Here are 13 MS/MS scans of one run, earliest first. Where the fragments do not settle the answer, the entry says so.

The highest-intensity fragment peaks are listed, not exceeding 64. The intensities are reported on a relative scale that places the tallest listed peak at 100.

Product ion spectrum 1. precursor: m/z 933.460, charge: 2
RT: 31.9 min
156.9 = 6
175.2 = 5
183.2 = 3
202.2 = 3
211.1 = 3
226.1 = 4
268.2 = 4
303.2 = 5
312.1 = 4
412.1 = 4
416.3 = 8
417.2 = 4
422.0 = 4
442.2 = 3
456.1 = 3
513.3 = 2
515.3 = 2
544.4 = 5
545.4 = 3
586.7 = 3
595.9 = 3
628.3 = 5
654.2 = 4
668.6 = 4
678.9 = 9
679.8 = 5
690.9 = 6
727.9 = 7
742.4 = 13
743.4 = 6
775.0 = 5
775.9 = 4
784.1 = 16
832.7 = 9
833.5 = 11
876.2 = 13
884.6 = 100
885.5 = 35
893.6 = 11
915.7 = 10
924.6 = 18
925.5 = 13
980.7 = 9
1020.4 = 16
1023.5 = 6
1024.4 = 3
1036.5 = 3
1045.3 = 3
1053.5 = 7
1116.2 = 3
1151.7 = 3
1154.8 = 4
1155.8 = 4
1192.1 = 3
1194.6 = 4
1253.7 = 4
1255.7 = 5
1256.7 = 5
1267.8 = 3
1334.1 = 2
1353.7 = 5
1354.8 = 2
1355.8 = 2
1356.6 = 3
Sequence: GGSPLTTTQGGS(+79.97)PTKLQR, 95%
Mods: phosphorylation on S12
Theoretical neutral mass: 1864.9044 Da
Cleavages seen: 9 of 17
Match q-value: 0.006
Protein match: Catenin delta-2 (Ctnnd2, O35927)
Residues whose order the peaks leave open: G1-S3, P4-L5, T7-Q9, G10-S12, P13-T14
Assignments: [(175.2, "y1"), (202.2, "b3"), (303.2, "y2"), (412.1, "b5"), (416.3, "y3"), (513.3, "b6"), (544.4, "y4"), (678.9, "y13-H3PO4++"), (727.9, "y13++"), (742.4, "y6"), (743.4, "y6 13C"), (784.1, "y15-H3PO4++"), (884.6, "p-H3PO4++"), (924.6, "p-H2O++"), (1023.5, "y9"), (1024.4, "y9 13C"), (1053.5, "y10-H3PO4"), (1154.8, "y11-H3PO4"), (1255.7, "y12-H3PO4"), (1256.7, "y12-H3PO4 13C"), (1353.7, "y12"), (1354.8, "y12 13C"), (1356.6, "y13-H3PO4")]

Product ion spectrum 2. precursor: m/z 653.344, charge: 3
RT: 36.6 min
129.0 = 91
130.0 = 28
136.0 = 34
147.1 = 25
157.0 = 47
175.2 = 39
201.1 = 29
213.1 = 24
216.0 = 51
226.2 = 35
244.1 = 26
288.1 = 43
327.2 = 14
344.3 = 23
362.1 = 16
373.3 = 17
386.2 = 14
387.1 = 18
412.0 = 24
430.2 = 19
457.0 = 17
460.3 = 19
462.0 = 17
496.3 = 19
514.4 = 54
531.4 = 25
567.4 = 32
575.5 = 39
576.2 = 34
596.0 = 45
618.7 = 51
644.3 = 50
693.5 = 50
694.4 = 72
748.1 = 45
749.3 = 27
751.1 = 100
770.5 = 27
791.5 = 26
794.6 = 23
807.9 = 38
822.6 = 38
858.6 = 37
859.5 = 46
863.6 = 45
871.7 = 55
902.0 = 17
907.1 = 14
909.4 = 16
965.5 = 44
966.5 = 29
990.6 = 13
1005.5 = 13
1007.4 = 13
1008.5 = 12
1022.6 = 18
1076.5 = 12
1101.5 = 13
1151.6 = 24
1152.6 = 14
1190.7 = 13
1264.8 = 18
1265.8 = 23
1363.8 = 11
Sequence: SQQLHVLEAEKYNEIR at M+1, 99%
Mods: none
Theoretical neutral mass: 1956.0065 Da
Cleavages seen: 12 of 15
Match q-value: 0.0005
Protein match: Myomegalin (Pde4dip, Q80YT7)
Residues whose order the peaks leave open: S1-Q2, A9-E10, N13-E14
Assignments: [(136.0, "Y immonium"), (157.0, "y1-H2O"), (175.2, "y1"), (216.0, "b2"), (288.1, "y2"), (327.2, "b3-NH3"), (344.3, "b3"), (412.0, "y6++"), (514.4, "b13+++ or y4-NH3"), (531.4, "y4"), (576.2, "y9++"), (693.5, "b6"), (694.4, "y5"), (751.1, "y12++"), (807.9, "y13++"), (822.6, "y6"), (871.7, "y14++"), (1022.6, "y8"), (1151.6, "y9"), (1152.6, "y9 13C"), (1264.8, "y10"), (1363.8, "y11")]

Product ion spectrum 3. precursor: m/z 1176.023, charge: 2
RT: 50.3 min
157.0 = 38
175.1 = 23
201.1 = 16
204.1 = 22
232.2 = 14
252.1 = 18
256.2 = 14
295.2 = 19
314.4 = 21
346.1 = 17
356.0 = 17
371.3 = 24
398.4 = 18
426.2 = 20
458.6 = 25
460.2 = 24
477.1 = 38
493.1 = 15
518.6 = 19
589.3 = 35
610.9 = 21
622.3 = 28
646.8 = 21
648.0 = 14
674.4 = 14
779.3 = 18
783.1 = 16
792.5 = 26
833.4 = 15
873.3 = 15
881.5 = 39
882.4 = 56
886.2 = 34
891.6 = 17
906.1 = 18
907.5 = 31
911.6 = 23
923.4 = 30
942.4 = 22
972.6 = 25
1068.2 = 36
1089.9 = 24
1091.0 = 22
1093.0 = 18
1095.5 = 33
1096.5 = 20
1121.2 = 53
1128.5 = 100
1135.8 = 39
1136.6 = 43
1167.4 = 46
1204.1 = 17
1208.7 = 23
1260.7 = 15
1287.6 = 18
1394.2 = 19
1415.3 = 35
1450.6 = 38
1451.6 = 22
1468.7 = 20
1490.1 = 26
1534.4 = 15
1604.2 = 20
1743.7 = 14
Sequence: MSLQEPSQGGPASSSNSLDMNGR at M+1, 90%
Mods: none
Theoretical neutral mass: 2349.0325 Da
Cleavages seen: 8 of 22
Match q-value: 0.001
Protein match: Calcium/calmodulin-dependent protein kinase kinase 2 (Camkk2, Q8C078)
Residues whose order the peaks leave open: M1-Q4, P6-A12, S13-N16, S17-D19
Assignments: [(157.0, "y1-H2O"), (175.1, "y1"), (201.1, "b2-H2O"), (232.2, "y2"), (346.1, "y3"), (460.2, "b4"), (477.1, "y4"), (589.3, "b5"), (610.9, "y12-H2O++"), (792.5, "y7"), (873.3, "a8"), (881.5, "y18++"), (1095.5, "b11-NH3"), (1096.5, "b11-NH3 13C"), (1167.4, "y11"), (1743.7, "y18-H2O")]

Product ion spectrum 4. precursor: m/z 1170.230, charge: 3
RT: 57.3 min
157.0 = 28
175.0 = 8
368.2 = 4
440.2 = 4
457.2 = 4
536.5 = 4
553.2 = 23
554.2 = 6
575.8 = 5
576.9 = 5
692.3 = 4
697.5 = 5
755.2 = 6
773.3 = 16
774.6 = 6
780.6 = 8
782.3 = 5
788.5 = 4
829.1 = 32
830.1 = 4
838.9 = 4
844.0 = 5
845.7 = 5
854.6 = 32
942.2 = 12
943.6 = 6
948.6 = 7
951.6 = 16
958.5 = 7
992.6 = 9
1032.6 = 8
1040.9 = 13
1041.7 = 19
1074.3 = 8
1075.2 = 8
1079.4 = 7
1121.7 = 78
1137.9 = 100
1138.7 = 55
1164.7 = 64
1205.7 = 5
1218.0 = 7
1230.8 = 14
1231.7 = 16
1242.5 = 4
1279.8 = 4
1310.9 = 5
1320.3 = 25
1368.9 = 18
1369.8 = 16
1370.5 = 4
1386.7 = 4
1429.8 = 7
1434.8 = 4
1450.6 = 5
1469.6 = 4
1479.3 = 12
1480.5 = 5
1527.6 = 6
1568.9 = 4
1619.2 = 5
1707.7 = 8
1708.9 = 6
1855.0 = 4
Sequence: KEQAGQMPETAAGEPTPEPPRTSS(+79.97)PTSLPPLAR, 90%; else KEQAGQMPETAAGEPTPEPPRTS(+79.97)SPTSLPPLAR, 5%
Mods: phosphorylation on S24
Theoretical neutral mass: 3507.6705 Da
Cleavages seen: 13 of 32
Protein match: Eukaryotic translation initiation factor 4 gamma 3 (Eif4g3, Q80XI3)
Residues whose order the peaks leave open: K1-A4, G5-M7, E9-A12, G13-E14, P17-E18, P19-T22, S23-S24, T26-L28, P29-A32
Assignments, assuming the first: [(157.0, "y1-H2O"), (175.0, "y1"), (440.2, "b4-NH3"), (457.2, "b4"), (553.2, "y5"), (755.2, "b7-H2O"), (773.3, "b7"), (829.1, "y15++"), (854.6, "y8"), (942.2, "y17++"), (943.6, "y18-H3PO4++"), (951.6, "y9"), (992.6, "y18++"), (1040.9, "y19++"), (1121.7, "y32-H2O+++"), (1137.9, "p-H3PO4+++"), (1205.7, "y11"), (1230.8, "b24-H3PO4++"), (1242.5, "b12"), (1320.3, "y25++"), (1368.9, "y26++"), (1429.8, "b28-H3PO4++"), (1469.6, "b28-H2O++"), (1619.2, "b32-H3PO4++")]

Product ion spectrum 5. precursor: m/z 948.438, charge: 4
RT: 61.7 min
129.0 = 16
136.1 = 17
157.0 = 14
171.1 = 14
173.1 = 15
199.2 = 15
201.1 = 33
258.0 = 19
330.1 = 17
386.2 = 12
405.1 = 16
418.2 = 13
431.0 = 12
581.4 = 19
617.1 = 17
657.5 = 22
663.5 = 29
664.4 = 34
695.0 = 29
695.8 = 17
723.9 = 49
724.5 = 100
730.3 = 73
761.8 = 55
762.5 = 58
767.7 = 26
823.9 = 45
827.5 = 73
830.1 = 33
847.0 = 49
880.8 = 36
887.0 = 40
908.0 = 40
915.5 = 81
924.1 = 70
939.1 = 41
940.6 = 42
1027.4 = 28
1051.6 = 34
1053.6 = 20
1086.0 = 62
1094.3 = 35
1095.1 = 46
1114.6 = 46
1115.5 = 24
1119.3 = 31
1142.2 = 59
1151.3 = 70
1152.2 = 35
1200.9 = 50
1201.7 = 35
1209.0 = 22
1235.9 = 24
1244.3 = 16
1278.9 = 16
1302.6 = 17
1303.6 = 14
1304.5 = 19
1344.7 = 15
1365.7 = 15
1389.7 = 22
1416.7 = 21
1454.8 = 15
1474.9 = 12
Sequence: AVSHSGSFRDSMEEVHGSSLSLVSSTSSLYSTAEEK at M+2, 90%
Mods: none
Theoretical neutral mass: 3787.7483 Da
Cleavages seen: 13 of 35
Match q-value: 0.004
Protein match: Neuron navigator 3 (Nav3, Q80TN7)
Residues whose order the peaks leave open: A1-V2, S3-S11, M12-V15, H16-S19, L20-S21, S25-T26, S31-A33, E34-K36
Assignments: [(136.1, "Y immonium"), (171.1, "b2"), (258.0, "b3 or y2-H2O"), (405.1, "y3"), (663.5, "b19+++"), (664.4, "y6"), (730.3, "b21+++"), (827.5, "y7"), (830.1, "b24+++"), (887.0, "y25+++"), (940.6, "y8"), (1027.4, "y9 or b10-NH3"), (1086.0, "y21++"), (1114.6, "y10"), (1115.5, "y10 13C"), (1142.2, "b22-H2O++"), (1151.3, "b22++"), (1200.9, "b23++"), (1244.3, "b24++"), (1278.9, "b25-H2O++"), (1302.6, "y12"), (1303.6, "y12 13C"), (1389.7, "y13")]

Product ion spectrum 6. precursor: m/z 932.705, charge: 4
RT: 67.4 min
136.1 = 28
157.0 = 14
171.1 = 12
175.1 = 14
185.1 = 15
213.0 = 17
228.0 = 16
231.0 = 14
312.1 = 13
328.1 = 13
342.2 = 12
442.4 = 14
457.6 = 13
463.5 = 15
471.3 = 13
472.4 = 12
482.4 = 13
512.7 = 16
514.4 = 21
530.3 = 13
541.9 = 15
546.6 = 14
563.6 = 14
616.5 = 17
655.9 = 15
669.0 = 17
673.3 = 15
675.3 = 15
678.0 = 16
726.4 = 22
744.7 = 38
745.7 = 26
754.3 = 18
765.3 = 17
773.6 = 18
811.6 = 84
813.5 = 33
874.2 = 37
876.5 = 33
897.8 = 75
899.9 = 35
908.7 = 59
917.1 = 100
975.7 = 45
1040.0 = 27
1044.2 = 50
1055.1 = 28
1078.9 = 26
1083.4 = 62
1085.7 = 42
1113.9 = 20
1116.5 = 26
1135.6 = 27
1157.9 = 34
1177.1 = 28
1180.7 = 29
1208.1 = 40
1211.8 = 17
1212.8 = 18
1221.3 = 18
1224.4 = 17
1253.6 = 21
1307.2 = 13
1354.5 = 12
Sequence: TPEEERSLLLADSNGYTNLPDVVQPSHSPTENSK at M+3, 85%
Mods: none
Theoretical neutral mass: 3723.7864 Da
Cleavages seen: 8 of 33
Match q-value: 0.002
Protein match: Misshapen-like kinase 1 (Mink1, Q9JM52)
Residues whose order the peaks leave open: T1-E3, E4-D12, S13-N14, G15-Y16, T17-L19, P20-V22, V23-Q24, P25-S28, P29-K34
Assignments: [(136.1, "Y immonium"), (171.1, "a2"), (328.1, "b3"), (655.9, "y12++"), (675.3, "y6"), (678.0, "b12++"), (811.6, "y15++"), (975.7, "y18++"), (1083.4, "y10"), (1085.7, "y20++"), (1177.1, "y22-H2O++"), (1208.1, "b22++"), (1354.5, "b12")]

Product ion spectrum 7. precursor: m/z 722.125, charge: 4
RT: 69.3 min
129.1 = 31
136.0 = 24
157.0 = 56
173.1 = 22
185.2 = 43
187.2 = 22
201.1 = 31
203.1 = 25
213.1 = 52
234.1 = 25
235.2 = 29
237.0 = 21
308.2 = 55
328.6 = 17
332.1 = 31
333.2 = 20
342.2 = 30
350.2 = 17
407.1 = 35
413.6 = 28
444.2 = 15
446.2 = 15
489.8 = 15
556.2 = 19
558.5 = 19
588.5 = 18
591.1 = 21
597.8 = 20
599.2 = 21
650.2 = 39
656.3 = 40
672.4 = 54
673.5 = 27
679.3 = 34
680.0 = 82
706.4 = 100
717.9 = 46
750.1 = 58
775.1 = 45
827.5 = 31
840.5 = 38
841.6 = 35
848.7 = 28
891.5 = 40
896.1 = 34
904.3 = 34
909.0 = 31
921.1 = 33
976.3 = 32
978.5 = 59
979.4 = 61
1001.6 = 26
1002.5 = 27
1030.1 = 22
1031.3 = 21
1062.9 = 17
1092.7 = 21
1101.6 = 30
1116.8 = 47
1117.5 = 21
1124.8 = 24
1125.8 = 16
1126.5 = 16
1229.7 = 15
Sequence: GLHVM(+15.99)VPDIVQMHIETLEAVHRESK at M+1, 98%
Mods: oxidation on M5
Theoretical neutral mass: 2883.4735 Da
Cleavages seen: 12 of 24
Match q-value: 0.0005
Protein match: Myotubularin-related protein 5 (Sbf1, Q6ZPE2)
Residues whose order the peaks leave open: G1-H3, M5-V6, P7-I9, I14-T16, L17-E18, A19-V20, H21-E23, S24-K25
Assignments: [(129.1, "y1-H2O"), (234.1, "y2"), (308.2, "b3"), (328.6, "y5++"), (407.1, "b4"), (413.6, "y7++"), (489.8, "b9++"), (656.3, "y5"), (706.4, "y12++"), (775.1, "y13++"), (840.5, "y14++"), (904.3, "y15++"), (909.0, "b16++"), (978.5, "b9"), (1001.6, "y17-H2O++"), (1030.1, "b18++"), (1116.8, "y19++")]

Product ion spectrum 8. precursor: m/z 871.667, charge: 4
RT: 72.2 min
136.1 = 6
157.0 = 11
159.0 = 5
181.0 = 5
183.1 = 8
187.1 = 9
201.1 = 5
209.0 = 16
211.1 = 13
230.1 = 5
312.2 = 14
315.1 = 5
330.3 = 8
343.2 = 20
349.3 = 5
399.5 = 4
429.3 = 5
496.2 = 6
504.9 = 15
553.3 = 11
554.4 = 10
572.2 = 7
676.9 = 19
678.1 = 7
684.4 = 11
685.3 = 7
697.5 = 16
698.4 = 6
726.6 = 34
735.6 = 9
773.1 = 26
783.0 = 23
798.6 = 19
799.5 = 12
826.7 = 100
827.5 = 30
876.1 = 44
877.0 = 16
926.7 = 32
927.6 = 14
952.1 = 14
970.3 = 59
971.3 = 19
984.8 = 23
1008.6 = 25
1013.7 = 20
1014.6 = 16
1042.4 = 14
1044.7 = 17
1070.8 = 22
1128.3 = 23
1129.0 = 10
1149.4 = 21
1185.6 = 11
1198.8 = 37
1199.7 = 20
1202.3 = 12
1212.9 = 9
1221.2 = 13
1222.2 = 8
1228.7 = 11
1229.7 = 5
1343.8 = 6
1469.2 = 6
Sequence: RWPLMNDEGEDNSSTVSIVGRPVAVSCSYTGR at M+1, 98%
Mods: none
Theoretical neutral mass: 3481.6355 Da
Cleavages seen: 15 of 31
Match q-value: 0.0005
Protein match: DmX-like protein 2 (Dmxl2, Q8BPN8)
Residues whose order the peaks leave open: R1-W2, P3-L4, D7-E10, G20-S28, Y29-R32
Assignments: [(136.1, "Y immonium"), (157.0, "y1-H2O"), (159.0, "W immonium"), (343.2, "b2"), (496.2, "y4"), (553.3, "b4"), (676.9, "y13++"), (684.4, "b5"), (726.6, "y14++"), (773.1, "b13++ or y7"), (783.0, "y15++"), (798.6, "b6"), (799.5, "b6 13C"), (826.7, "y16++"), (876.1, "y17++"), (926.7, "y18++"), (970.3, "y19++"), (1013.7, "y20++"), (1042.4, "y10 or b8"), (1070.8, "y21++"), (1128.3, "y22++"), (1221.2, "y24++ or b22++"), (1228.7, "b10"), (1229.7, "b10 13C")]

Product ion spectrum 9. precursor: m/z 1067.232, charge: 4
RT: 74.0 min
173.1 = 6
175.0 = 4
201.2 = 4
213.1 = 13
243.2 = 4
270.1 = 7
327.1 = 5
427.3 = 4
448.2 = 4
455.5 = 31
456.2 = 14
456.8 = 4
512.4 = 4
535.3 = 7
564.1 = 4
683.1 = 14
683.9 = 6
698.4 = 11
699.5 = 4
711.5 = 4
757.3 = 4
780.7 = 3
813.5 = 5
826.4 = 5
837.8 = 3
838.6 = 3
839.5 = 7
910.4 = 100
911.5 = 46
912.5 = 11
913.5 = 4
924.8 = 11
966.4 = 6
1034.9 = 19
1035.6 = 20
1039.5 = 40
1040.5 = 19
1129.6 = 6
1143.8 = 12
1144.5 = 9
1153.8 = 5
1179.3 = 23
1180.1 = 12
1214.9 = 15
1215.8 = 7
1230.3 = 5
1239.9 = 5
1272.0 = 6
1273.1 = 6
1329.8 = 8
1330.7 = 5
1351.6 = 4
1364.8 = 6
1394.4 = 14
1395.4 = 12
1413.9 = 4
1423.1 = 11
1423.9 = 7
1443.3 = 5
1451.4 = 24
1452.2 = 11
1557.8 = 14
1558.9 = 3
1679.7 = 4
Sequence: SLPEHFQAEPYGLEDDTRSLAADDEGGPDLEPDYSTATR at M+1, 40%; else SLPEHFQ(+0.98)AEPYGLEDDTRSLAADDEGGPDLEPDYSTATR, 35%
Assignments, assuming the first: [(173.1, "a2"), (175.0, "y1"), (201.2, "b2"), (427.3, "b4"), (448.2, "y4"), (455.5, "b8++ or y8++"), (535.3, "y5"), (683.1, "y12++"), (698.4, "y6"), (699.5, "y6 13C"), (813.5, "y7"), (839.5, "b7"), (910.4, "y8 or b8"), (1039.5, "y9 or b9"), (1143.8, "b20++"), (1179.3, "b21++"), (1214.9, "b22++"), (1329.8, "b24++"), (1364.8, "y12"), (1394.4, "b25++"), (1423.1, "b26++"), (1451.4, "b27++")]

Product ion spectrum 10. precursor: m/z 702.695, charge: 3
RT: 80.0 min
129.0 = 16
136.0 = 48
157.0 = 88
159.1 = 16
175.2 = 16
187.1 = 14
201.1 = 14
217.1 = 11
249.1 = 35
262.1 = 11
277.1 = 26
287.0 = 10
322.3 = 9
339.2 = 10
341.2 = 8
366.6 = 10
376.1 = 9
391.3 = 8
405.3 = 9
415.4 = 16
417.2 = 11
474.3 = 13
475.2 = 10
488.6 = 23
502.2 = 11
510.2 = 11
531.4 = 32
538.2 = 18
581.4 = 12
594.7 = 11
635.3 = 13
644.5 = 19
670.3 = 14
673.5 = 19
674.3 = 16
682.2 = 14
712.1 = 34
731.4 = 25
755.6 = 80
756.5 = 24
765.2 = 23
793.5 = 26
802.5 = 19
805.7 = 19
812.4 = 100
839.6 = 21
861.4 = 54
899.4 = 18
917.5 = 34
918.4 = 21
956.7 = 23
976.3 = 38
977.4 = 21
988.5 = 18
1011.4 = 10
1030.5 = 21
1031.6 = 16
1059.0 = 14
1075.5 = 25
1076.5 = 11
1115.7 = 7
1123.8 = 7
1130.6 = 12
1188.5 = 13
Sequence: SM(+15.99)ERDPPFVLDASLGVISR at M+1, 99%
Mods: oxidation on M2
Theoretical neutral mass: 2104.0623 Da
Cleavages seen: 13 of 18
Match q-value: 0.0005
Protein match: Phosphatidylinositol-3,5-bisphosphate 3-phosphatase MTMR2 (Mtmr2, Q9Z2D1)
Residues whose order the peaks leave open: S1-R4, V16-I17
Assignments: [(157.0, "y1-H2O"), (175.2, "y1"), (217.1, "b2-H2O"), (262.1, "y2"), (366.6, "b6++ or y7++"), (415.4, "b7++"), (474.3, "y4"), (488.6, "b8++"), (502.2, "b4-H2O"), (531.4, "y5"), (538.2, "b9++"), (594.7, "b10++"), (635.3, "b5"), (644.5, "y6"), (731.4, "y7"), (793.5, "y15++"), (802.5, "y8"), (917.5, "y9"), (918.4, "y9 13C"), (976.3, "b8"), (977.4, "b8 13C"), (1030.5, "y10"), (1031.6, "y10 13C"), (1075.5, "b9"), (1076.5, "b9 13C"), (1188.5, "b10")]

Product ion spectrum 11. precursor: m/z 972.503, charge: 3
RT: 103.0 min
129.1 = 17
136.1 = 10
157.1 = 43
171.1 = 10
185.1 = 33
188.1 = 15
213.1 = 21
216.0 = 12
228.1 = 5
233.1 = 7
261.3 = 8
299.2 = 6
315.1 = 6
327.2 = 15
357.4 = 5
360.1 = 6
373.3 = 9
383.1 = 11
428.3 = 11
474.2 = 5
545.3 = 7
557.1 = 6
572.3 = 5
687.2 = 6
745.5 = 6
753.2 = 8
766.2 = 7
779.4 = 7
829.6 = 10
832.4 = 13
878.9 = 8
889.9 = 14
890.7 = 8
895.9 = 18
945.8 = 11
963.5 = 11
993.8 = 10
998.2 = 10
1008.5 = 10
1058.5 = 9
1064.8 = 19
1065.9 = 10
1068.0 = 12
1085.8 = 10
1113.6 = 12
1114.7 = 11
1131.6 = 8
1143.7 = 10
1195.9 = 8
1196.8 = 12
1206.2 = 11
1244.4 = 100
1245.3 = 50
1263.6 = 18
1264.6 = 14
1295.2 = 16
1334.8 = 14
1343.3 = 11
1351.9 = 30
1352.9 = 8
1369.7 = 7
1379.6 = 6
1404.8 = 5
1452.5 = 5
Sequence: LVNTPYVDNSYKWAGGGFLSTVGDLLK at M+1, 75%; else LVNTPYVDN(+0.98)SYKWAGGGFLSTVGDLLK, 20%
Protein match: Serine beta-lactamase-like protein LACTB, mitochondrial (Lactb, Q9EP89)
Assignments, assuming the first: [(129.1, "y1-H2O"), (136.1, "Y immonium"), (185.1, "a2"), (213.1, "b2"), (299.2, "a3"), (327.2, "b3"), (373.3, "y3"), (428.3, "b4"), (545.3, "y5"), (745.5, "y7"), (832.4, "y8"), (998.2, "y19-H2O++"), (1064.8, "y20++"), (1085.8, "b20++"), (1131.6, "y11-H2O"), (1195.9, "y22++"), (1244.4, "y23++"), (1263.6, "y13"), (1264.6, "y13 13C"), (1334.8, "y14"), (1351.9, "y25++")]

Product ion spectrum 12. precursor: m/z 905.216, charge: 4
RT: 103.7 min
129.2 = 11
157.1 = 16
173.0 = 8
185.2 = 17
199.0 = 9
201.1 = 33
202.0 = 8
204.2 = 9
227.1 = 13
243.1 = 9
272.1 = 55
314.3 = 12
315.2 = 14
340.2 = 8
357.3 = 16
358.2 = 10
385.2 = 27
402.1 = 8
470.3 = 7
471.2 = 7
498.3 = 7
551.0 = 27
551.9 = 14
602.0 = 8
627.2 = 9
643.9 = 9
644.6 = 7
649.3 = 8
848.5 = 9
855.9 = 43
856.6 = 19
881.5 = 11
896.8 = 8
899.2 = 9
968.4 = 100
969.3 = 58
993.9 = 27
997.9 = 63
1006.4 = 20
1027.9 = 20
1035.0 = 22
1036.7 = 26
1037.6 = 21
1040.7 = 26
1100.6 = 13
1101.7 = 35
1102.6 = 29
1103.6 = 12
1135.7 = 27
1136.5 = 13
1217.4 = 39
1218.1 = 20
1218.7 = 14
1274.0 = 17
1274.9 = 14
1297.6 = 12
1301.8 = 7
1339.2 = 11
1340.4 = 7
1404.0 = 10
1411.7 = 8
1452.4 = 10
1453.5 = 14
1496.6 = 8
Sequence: AEALLESPEMLYVVHPYVQFSLHDVVTFSPAK at M+1, 99%
Mods: none
Theoretical neutral mass: 3615.8323 Da
Cleavages seen: 16 of 31
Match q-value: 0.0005
Protein match: WD repeat-containing protein 81 (Wdr81, Q5ND34)
Residues whose order the peaks leave open: A1-E2, H15-L22, H23-D24, V25-F28, P30-K32
Assignments: [(173.0, "a2"), (201.1, "b2"), (272.1, "b3"), (315.2, "y3"), (385.2, "b4"), (402.1, "y4"), (470.3, "a5"), (471.2, "b9++"), (498.3, "b5"), (551.0, "y10++"), (627.2, "b6"), (848.5, "y8"), (881.5, "b16-H2O++"), (968.4, "y17++ or y25+++"), (997.9, "y26+++"), (1036.7, "y18++"), (1040.7, "y27+++"), (1100.6, "y10"), (1101.7, "b29+++"), (1135.7, "y20++"), (1217.4, "y21++"), (1274.0, "y22++"), (1339.2, "y23++"), (1404.0, "y24++"), (1452.4, "y25++")]

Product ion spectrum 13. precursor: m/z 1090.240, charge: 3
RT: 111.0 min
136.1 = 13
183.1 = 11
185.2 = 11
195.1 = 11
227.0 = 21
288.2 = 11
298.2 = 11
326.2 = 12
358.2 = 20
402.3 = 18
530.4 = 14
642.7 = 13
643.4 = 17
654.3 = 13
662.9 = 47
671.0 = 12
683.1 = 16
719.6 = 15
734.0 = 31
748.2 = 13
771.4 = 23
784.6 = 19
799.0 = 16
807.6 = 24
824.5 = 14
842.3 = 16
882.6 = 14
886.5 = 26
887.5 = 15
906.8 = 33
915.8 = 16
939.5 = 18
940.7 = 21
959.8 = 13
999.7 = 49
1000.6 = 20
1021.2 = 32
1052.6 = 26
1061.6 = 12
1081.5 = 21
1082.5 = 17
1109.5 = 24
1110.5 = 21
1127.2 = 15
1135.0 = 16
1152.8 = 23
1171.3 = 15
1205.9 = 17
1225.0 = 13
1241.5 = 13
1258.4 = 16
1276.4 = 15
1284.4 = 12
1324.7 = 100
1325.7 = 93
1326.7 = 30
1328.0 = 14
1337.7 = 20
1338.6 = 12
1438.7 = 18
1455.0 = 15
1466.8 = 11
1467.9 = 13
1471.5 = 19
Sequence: LAQLERLDLGNNEFSELPEVLDQIQNLR at M+2, 98%
Mods: none
Theoretical neutral mass: 3265.6943 Da
Cleavages seen: 16 of 27
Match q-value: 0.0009
Protein match: Leucine-rich repeat-containing protein 7 (Lrrc7, Q80TE7)
Residues whose order the peaks leave open: L1-A2, Q3-L7, G10-N12, S15-E16, P18-V20, L27-R28
Assignments: [(185.2, "b2"), (288.2, "y2"), (402.3, "y3"), (530.4, "y4"), (643.4, "y5"), (662.9, "y11++"), (719.6, "y12++"), (734.0, "b13++"), (771.4, "y6"), (807.6, "b14++"), (824.5, "b7"), (886.5, "y7"), (887.5, "y7 13C"), (906.8, "b16-H2O++ or b16-NH3++"), (939.5, "b8"), (999.7, "y8"), (1000.6, "y8 13C"), (1052.6, "b9"), (1324.7, "y11"), (1325.7, "y11 13C"), (1337.7, "b12"), (1338.6, "b12 13C"), (1466.8, "b13")]

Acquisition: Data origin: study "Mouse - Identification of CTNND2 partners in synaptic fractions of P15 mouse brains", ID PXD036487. The analysed material came from Mus musculus. Conditions of this sample: strain: Swiss; material: brain synaptic membrane fraction; time: postnatal day 15. The peptides come from proteins digested with trypsin. Acquisition: HCD on Orbitrap Fusion. Fragment tolerance: 0.5 m/z.